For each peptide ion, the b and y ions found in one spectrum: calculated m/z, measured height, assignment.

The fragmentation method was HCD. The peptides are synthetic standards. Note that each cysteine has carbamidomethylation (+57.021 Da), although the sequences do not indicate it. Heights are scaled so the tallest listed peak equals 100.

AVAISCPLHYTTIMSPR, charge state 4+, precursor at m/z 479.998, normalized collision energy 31
171.113:80 "b2"
175.119:36 "y1"
242.150:42 "b3"
272.172:21 "y2"
359.204:28 "y3"
490.244:100 "y4"
553.277:37 "y9++"
603.328:12 "y5"
658.345:43 "y11++"
704.376:23 "y6"
738.360:18 "y12++"
781.876:46 "y13++"
805.424:27 "y7"
968.487:29 "y8"

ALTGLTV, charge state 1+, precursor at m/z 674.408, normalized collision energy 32
118.086:2 "y1"
185.128:41 "b2"
219.134:69 "y2"
286.176:22 "b3"
332.218:6 "y3"
343.198:100 "b4"
456.282:35 "b5"
490.287:12 "y5"
557.329:21 "b6"

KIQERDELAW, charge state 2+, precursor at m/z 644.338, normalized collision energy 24
205.097:25 "y1"
242.186:5 "b2"
276.134:19 "y2"
370.245:2 "b3"
385.711:1 "b6++"
389.218:2 "y3"
450.233:4 "b7++"
499.287:1 "b4"
506.775:23 "b8++"
518.261:3 "y4"
542.293:100 "b9++"
655.389:1 "b5"
770.416:5 "b6"
789.389:2 "y6"
899.458:3 "b7"
918.432:3 "y7"
1012.542:6 "b8"
1046.490:12 "y8"
1083.579:9 "b9"
1159.574:4 "y9"

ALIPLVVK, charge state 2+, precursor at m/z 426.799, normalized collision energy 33
147.113:13 "y1"
185.128:43 "b2"
246.181:15 "y2"
278.197:12 "y5++"
298.213:3 "b3"
334.739:2 "y6++"
345.250:16 "y3"
458.334:8 "y4"
555.386:100 "y5"
668.471:39 "y6"
781.555:2 "y7"

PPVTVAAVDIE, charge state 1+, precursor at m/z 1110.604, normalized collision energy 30
294.181:64 "b3"
395.229:58 "b4"
494.297:60 "b5"
565.334:64 "b6"
636.372:91 "b7"
735.440:58 "b8"
850.467:100 "b9"
963.551:21 "b10"

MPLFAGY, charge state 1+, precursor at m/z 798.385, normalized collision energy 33
182.081:6 "y1"
229.101:14 "b2"
239.103:14 "y2"
310.140:5 "y3"
342.185:100 "b3"
457.208:8 "y4"
489.253:30 "b4"
560.290:14 "b5"
617.312:3 "b6"
667.345:15 "y6"

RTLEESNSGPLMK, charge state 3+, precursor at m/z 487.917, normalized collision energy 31
147.113:36 "y1"
244.649:6 "y4++"
250.645:2 "b4++"
258.156:11 "b2"
273.159:2 "y5++"
278.153:31 "y2"
358.682:2 "b6++"
371.240:67 "b3"
391.237:2 "y3"
459.220:3 "b8++"
488.290:60 "y4"
500.283:100 "b4"
545.312:42 "y5"
629.325:81 "b5"
632.344:68 "y6"
653.321:2 "y12++"
716.357:30 "b6"
746.387:24 "y7"
830.400:17 "b7"
833.419:14 "y8"
974.454:2 "b9"

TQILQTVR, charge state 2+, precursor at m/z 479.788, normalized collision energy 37
175.119:22 "y1"
230.114:77 "b2"
274.187:5 "y2"
343.198:10 "b3"
375.235:15 "y3"
456.282:3 "b4"
503.294:31 "y4"
616.378:80 "y5"
729.462:100 "y6"
857.520:4 "y7"

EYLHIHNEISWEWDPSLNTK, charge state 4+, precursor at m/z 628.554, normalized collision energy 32
147.113:9 "y1"
248.160:3 "y2"
293.113:6 "b2"
330.190:52 "y6++"
362.203:9 "y3"
387.703:5 "y7++"
475.287:12 "y4"
518.746:20 "b8++"
543.256:7 "b4"
562.320:30 "y5"
575.288:10 "b9++"
618.804:14 "b10++"
638.304:3 "y10++"
656.340:8 "b5"
659.372:100 "y6"
711.844:6 "b11++"
774.399:19 "y7"
776.365:10 "b12++"
793.399:8 "b6"
960.479:8 "y8"
1036.485:8 "b8"
1149.569:12 "b9"
1236.601:7 "b10"
1422.680:2 "b11"

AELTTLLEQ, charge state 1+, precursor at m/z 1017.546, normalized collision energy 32
147.076:38 "y1"
201.087:52 "b2"
276.119:33 "y2"
314.171:100 "b3"
389.203:23 "y3"
415.219:48 "b4"
502.287:14 "y4"
516.266:52 "b5"
629.350:59 "b6"
742.435:18 "b7"

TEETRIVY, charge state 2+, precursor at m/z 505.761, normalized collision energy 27
182.081:37 "y1"
231.098:51 "b2"
281.150:9 "y2"
309.148:6 "b5++"
360.140:4 "b3"
365.690:15 "b6++"
415.224:6 "b7++"
550.335:5 "y4"
617.289:16 "b5"
651.382:26 "y5"
730.373:31 "b6"
780.425:100 "y6"
829.441:29 "b7"
909.468:11 "y7"

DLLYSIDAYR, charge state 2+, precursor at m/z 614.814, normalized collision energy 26
175.119:3 "y1"
229.118:68 "b2"
338.182:2 "y2"
342.202:35 "b3"
409.219:7 "y3"
444.217:2 "y7++"
500.759:4 "y8++"
505.266:4 "b4"
524.246:13 "y4"
592.298:2 "b5"
637.330:16 "y5"
724.362:74 "y6"
887.426:100 "y7"
1000.510:26 "y8"

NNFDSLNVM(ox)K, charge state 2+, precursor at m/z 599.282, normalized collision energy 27
147.113:20 "y1"
229.093:88 "b2"
294.148:28 "y2"
376.162:34 "b3"
393.217:9 "y3"
491.188:6 "b4"
507.260:29 "y4"
542.261:7 "y9++"
620.344:18 "y5"
707.376:48 "y6"
822.403:100 "y7"
969.471:91 "y8"